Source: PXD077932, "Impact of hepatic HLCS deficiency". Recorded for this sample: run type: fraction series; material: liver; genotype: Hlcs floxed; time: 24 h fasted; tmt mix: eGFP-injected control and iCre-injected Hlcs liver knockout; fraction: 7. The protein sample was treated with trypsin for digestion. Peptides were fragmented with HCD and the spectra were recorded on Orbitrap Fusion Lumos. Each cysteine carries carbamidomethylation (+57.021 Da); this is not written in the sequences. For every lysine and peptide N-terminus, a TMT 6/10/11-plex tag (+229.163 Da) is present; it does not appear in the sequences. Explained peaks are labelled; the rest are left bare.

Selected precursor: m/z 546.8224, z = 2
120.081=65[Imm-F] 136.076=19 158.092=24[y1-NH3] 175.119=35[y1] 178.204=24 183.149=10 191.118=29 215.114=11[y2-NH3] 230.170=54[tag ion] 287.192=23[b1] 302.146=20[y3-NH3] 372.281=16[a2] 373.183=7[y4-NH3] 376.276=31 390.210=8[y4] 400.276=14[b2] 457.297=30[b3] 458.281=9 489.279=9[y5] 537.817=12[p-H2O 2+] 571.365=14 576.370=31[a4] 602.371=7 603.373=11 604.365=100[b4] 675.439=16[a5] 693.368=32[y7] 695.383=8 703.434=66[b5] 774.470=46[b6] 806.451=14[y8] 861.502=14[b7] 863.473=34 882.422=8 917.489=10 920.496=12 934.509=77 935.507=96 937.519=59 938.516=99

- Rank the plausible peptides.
  GLGFVASGR
Assignment confidence: 99%

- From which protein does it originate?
  Acyl-coenzyme A synthetase ACSM5, mitochondrial (Acsm5, Q8BGA8), residues 247 to 255.

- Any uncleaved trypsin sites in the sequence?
  The peptide contains none.

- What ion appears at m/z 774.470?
  At m/z 774.470: b6, corresponding to the first 6 residues (GLGFVA), charge 1+.

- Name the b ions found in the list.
  b1, b2, b3, b4, b5, b6 and b7.